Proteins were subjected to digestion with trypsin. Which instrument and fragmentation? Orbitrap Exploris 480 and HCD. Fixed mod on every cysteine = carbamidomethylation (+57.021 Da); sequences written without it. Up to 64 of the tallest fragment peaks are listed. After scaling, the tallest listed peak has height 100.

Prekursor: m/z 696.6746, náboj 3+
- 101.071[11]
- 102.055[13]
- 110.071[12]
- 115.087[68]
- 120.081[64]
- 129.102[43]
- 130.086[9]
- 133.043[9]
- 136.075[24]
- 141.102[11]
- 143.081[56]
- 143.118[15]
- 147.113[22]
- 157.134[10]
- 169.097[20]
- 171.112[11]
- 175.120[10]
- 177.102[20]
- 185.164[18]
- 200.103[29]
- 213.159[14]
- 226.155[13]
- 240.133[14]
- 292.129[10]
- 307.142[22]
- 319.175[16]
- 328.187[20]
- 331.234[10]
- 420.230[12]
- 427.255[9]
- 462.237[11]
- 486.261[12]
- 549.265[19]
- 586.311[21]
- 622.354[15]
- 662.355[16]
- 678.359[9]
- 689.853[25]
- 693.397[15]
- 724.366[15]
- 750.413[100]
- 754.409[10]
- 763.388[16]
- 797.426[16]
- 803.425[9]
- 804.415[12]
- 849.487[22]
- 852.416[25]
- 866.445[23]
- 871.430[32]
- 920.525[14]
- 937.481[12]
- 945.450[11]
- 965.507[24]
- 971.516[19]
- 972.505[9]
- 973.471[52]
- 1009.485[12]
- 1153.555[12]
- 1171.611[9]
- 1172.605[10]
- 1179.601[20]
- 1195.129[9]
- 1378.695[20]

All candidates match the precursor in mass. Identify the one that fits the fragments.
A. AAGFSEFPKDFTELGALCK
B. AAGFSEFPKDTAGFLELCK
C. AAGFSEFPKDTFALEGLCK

The answer is B, AAGFSEFPKDTAGFLELCK. Matching b and y ions: 11 for A, 15 for B and 12 for C.

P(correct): 0.99
What each peak is:
ion	m/z
a2	115.087
F immonium	120.081
b2	143.081
y17^2	973.471
y1-18	129.102
y15^2	871.430
b3	200.103
y12^2	689.853
y7	866.445
y1	147.113
y2	307.142
y12	1378.695
y4	549.265
y5	662.355
y13^2	763.388
E immonium	102.055
y3	420.230
y10	1153.555
y8	937.481
internal GFS	292.129
C(cam) immonium	133.043
y1-17	130.086
Looks chimeric with: VLDVLQSEGYIR, charge 2, m/z 696.38; its peaks: y1 175.120, b2 213.159, b3 328.187, b4 427.255, y6 724.366, y7 852.416, y8 965.507, y10 1179.601